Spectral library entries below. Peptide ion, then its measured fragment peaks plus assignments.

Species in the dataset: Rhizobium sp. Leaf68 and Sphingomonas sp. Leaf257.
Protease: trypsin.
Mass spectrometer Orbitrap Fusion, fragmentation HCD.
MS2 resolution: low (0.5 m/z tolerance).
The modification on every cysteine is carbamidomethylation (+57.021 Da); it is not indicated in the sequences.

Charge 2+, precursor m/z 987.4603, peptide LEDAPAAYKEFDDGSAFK
120.1 7 immonium F
129.1 15 y1-H2O
130.1 6
147.1 11 y1
169.1 5
215.2 11 a2
240.1 14
243.1 14 b2
244.2 9
294.2 18 y2
358.1 35 b3
365.2 6 y3
375.1 6
401.1 8 a4
403.2 7
412.3 6
429.2 13 b4
452.2 6 y4
456.2 5
466.2 5
482.2 6
509.3 30 y5
531.3 6
552.2 5
555.3 5
597.3 5 b6
622.8 7
624.3 26 y6
625.2 5 y6 iso1
630.4 5
633.6 6
634.4 5
650.4 8 b7-H2O
660.4 4
668.4 9 b7
689.4 6 y12 2+
739.5 8 y7
755.5 5
762.9 6
764.4 6
773.6 100 y14 2+
799.5 7
809.1 53 y15 2+
810.2 5
831.6 7
856.6 7
857.7 6
858.5 6
860.5 5
866.6 29 y16 2+
886.5 13 y8
887.5 7 y8 iso1
897.0 5
922.4 9 y17-H2O 2+ or y17-NH3 2+
931.0 9 y17 2+
966.2 4
978.8 20 prec-H2O 2+
979.5 6
1015.5 23 y9
1016.3 6 y9 iso1
1037.4 6
1060.6 9 a10
1143.6 7 y10
1545.7 7 y14
Confidence: near certain, 99%

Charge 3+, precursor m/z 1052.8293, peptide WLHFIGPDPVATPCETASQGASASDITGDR
133.0 12
159.1 12 immonium W
175.1 16 y1
254.1 14
347.2 31 y3
369.2 13
378.1 12
387.1 30
437.3 14 b3
438.2 23
441.1 16
448.3 38 y4
460.1 32
461.1 28
470.1 15
531.1 32
532.1 29
540.0 100
541.1 82
561.2 18 y5
573.6 12
584.5 15
607.9 13
611.2 12
654.0 16
655.1 20
656.0 12
669.5 16
673.3 16
676.3 24 y6
677.0 26
696.2 18
697.3 31 b5
700.5 17
707.6 15
729.6 14
754.6 16
763.3 32 y7
771.6 12
779.4 14
781.3 14
783.7 16 y16 2+
834.4 39 y8
851.6 13
853.6 15
855.0 12
864.4 12
902.5 18 b16-H2O 2+
903.6 18
904.6 12
912.0 40 y18 2+
912.9 17
917.0 14
921.4 58 y9
922.5 22 y9 iso1
947.2 16 b17 2+
966.4 17
967.7 15
992.5 22 y10
998.3 13
1043.9 14
1049.5 48 y11
1050.5 14 y11 iso1
1083.3 14 b20 2+
Confidence: near certain, 99%

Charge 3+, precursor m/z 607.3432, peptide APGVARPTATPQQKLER
129.0 4
141.0 10 a2
169.1 6 b2
175.1 11 y1
221.1 4
226.1 7 b3
251.1 8
279.1 4
297.2 5
328.5 4
375.5 5
392.4 4
417.3 6 y3
421.5 3
426.3 9
432.4 4
439.1 4
441.2 11
447.9 5
449.9 44 y7 2+
452.9 4
461.8 5 b10 2+
500.3 7 y8 2+
521.1 3
538.7 5
545.3 7 y4
551.4 6
557.1 5
563.2 4
568.9 6
571.9 5
575.1 5
578.0 33
583.9 100 y16 3+
585.2 4
595.4 6
598.5 7
601.5 20 prec-H2O 3+
602.9 5
620.8 4
644.6 4
673.4 9 y5
674.2 7
704.5 4
711.1 5
717.3 4
748.6 18 y13 2+
750.4 5 b8
798.3 5
801.5 8 y6
804.9 4
818.2 10
821.5 5 b9
823.6 5 b16 2+
826.6 84 y15 2+
827.5 7
851.4 5
866.8 5
875.1 17 y16 2+
878.5 5
898.6 20 y7
899.4 4 y7 iso1
922.5 14 b10
923.7 5 b10 iso1
Confidence: near certain, 99%